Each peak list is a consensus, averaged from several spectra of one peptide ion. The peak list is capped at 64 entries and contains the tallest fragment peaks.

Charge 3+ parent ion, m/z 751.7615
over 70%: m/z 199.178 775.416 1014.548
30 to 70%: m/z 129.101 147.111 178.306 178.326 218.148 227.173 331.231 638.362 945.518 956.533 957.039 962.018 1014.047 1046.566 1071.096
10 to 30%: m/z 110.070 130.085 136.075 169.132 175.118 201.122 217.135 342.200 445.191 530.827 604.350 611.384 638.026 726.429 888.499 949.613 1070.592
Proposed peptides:
  ILDIRPLKEETGISELDIAK: 0.99
Modified residues: none | Calculated mass: 2252.2628 Da | Bond coverage: 12 of 19 | Source protein: Glycine dehydrogenase (decarboxylating) (gcvP, P33195) | Position in protein: 816-835
Assigned peaks: 147.111 y1, 218.148 y2, 331.231 y3, 775.416 y7, 888.499 y8, 945.518 y9, 1046.566 y10, 956.533 y17 2+, 638.026 y17 3+, 1014.047 y18 2+, 1070.592 y19 2+, 227.173 b2, 342.200 b3, 611.384 b5, 949.613 b8, 604.350 b10 2+, 962.018 b17 2+, 129.101 y1-H2O, 130.085 y1-NH3, 201.122 y2-NH3, 530.827 b9-H2O 2+, 199.178 a2, 445.191 int SELD, 638.362 y17 3+ isotope, 957.039 y17 2+ isotope, 1014.548 y18 2+ isotope, 1071.096 y19 2+ isotope

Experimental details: The origin of the sample is Escherichia coli. Fragmentation: HCD.